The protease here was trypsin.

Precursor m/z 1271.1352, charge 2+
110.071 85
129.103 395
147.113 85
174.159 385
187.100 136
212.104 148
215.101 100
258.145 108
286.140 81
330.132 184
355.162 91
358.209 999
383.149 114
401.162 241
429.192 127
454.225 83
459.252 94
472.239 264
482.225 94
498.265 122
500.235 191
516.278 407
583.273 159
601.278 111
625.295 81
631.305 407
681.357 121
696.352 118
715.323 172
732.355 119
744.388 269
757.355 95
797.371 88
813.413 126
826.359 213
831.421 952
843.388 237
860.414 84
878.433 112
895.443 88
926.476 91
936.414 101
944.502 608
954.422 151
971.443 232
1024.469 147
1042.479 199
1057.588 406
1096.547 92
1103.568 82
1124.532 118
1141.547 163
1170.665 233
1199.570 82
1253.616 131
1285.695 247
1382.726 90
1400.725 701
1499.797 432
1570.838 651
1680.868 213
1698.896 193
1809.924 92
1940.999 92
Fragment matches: 147.11 [y1 +K] | 358.21 [y3 +PN] | 459.25 [y4 +T] | 516.28 [y5 +G] | 631.31 [y6 +D] | 744.39 [y7 +L] | 831.42 [y8 +S] | 944.50 [y9 +L] | 1057.59 [y10 +L] | 1170.67 [y11 +L] | 1285.70 [y12 +D] | 1400.73 [y13 +D] | 1499.80 [y14 +V] | 1570.84 [y15 +A] | 1698.90 [y16 +Q] | 1941.00 [y18 +NQ] | 286.14 [b3 +AN(+0.98)V] | 401.16 [b4 +D] | 500.24 [b5 +V] | 601.28 [b6 +T] | 715.32 [b7 +N] | 843.39 [b8 +Q] | 971.44 [b9 +Q] | 1042.48 [b10 +A] | 1141.55 [b11 +V] | 129.10 [y1-H2O] | 498.27 [y5-H2O] | 813.41 [y8-H2O] | 1382.73 [y13-H2O] | 1680.87 [y16-H2O] | 1809.92 [y17-NH3] | 482.23 [b5-H2O] | 583.27 [b6-H2O] | 826.36 [b8-NH3] | 954.42 [b9-NH3] | 1024.47 [b10-H2O] | 1124.53 [b11-NH3] | 258.15 [a3] | 472.24 [a5] | 212.10 [int(PN)] | 215.10 [int(N(+0.98)V)] | 330.13 [int(N(+0.98)VD)]
Call: AN(+0.98)VDVTNQQAVDDLLLSLDGTPNK, almost certain, 98%
Calculated monoisotopic mass: 2540.2606 Da
Precursor error: -1.9 ppm
Backbone bonds with an ion: 20 of 23
Measured neutral mass: 2540.256 Da
Residues whose order the peaks leave open: A1-V3, P22-N23